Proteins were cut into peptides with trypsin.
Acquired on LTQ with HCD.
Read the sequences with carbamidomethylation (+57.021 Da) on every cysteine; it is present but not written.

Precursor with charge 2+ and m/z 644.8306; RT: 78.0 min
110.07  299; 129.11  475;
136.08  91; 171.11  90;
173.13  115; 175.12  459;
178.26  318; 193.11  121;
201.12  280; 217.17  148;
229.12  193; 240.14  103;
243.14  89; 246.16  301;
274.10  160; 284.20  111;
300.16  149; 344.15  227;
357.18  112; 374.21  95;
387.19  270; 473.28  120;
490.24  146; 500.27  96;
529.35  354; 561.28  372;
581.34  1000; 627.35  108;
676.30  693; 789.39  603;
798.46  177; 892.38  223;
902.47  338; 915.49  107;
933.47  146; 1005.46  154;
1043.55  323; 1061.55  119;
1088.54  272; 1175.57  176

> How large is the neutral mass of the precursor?
M = (m/z − 1.00728) × 2 = 1287.647 Da.

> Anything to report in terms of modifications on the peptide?
No modifications to list.

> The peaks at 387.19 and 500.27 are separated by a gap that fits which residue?
Observed difference: 113.08. Matching residue: leucine or isoleucine (L/I). Residue mass: 113.08.

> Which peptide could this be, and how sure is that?
LSGELLDASNNR
Estimated confidence: 99%

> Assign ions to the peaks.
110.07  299 [unknown]; 129.11  475 [unknown];
136.08  91 [unknown]; 171.11  90 [unknown];
173.13  115 [a2]; 175.12  459 [y1];
178.26  318 [unknown]; 193.11  121 [unknown];
201.12  280 [b2]; 217.17  148 [unknown];
229.12  193 [unknown]; 240.14  103 [b3-H2O];
243.14  89 [internal-EL]; 246.16  301 [unknown];
274.10  160 [internal-SGE]; 284.20  111 [unknown];
300.16  149 [unknown]; 344.15  227 [unknown];
357.18  112 [unknown]; 374.21  95 [unknown];
387.19  270 [b4]; 473.28  120 [unknown];
490.24  146 [y4]; 500.27  96 [b5];
529.35  354 [unknown]; 561.28  372 [y5];
581.34  1000 [unknown]; 627.35  108 [unknown];
676.30  693 [y6]; 789.39  603 [y7];
798.46  177 [unknown]; 892.38  223 [unknown];
902.47  338 [y8]; 915.49  107 [unknown];
933.47  146 [unknown]; 1005.46  154 [unknown];
1043.55  323 [unknown]; 1061.55  119 [unknown];
1088.54  272 [y10]; 1175.57  176 [y11]
Probably co-isolated: VEAEQM[Oxidation]IVQAR (2+), giving b2 229.12, y2 246.16, b3 300.16, y3 374.21, y4 473.28, y9 1061.55